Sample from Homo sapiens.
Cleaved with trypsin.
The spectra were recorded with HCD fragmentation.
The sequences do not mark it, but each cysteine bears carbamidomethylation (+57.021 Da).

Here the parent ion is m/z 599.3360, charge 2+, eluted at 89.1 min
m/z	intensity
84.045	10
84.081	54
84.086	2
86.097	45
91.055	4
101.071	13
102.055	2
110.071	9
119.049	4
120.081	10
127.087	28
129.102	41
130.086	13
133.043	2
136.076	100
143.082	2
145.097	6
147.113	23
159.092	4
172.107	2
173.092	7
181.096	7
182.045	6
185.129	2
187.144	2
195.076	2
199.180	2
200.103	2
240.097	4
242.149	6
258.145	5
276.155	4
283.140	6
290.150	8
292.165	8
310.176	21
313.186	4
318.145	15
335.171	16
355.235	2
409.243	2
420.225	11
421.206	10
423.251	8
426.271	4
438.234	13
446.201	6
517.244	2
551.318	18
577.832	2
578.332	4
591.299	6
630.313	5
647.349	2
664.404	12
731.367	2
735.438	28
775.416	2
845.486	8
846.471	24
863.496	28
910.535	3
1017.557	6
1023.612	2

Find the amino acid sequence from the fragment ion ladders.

The neutral mass of the precursor (m/z 599.3360, 2+) is 1196.657 Da.

For the y series, read from the C-terminus and start from water plus a proton (19.018):
y1 147.113: +128.095 = K
y2 310.176: +163.063 = Y
y3 438.234: +128.058 = Q
y4 551.318: +113.084 = L/I
y5 664.404: +113.086 = L/I
y6 735.438: +71.034 = A
y7 863.496: +128.058 = Q
The gap from the last y ion to the whole peptide (MH+) is 334.17, which corresponds to a gap (residues unknown)

b ladder as read from the N-terminus, with a proton (1.007) as the base:
b 335.171: +334.164 = a gap (residues unknown)
b 647.349: +312.178 = a gap (residues unknown)

Sequence with mass gaps: <334.164>QALLQYK. I and L are not distinguished.

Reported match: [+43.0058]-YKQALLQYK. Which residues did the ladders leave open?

Gap 334.164 -> [+43.0058]-YK (334.164)
Its calculated mass is 1196.655 Da, and the precursor gives 1196.657.

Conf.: near certain
Marked peaks: 147.113 [y1], 310.176 [y2], 438.234 [y3], 551.318 [y4], 664.404 [y5], 735.438 [y6], 863.496 [y7], 335.171 [b2], 647.349 [b5], 129.102 [y1-H2O], 130.086 [y1-NH3], 292.165 [y2-H2O], 420.225 [y3-H2O], 421.206 [y3-NH3], 846.471 [y7-NH3], 318.145 [b2-NH3], 446.201 [b3-NH3], 517.244 [b4-NH3], 172.107 [internal QA-CO], 185.129 [internal AL], 200.103 [internal QA], 242.149 [internal LQ], 313.186 [internal QAL], 355.235 [internal LLQ], 426.271 [internal QALL], 84.045 [imm. Q-NH3], 84.081 [imm. K-NH3], 86.097 [imm. L/I], 101.071 [imm. Q], 136.076 [imm. Y]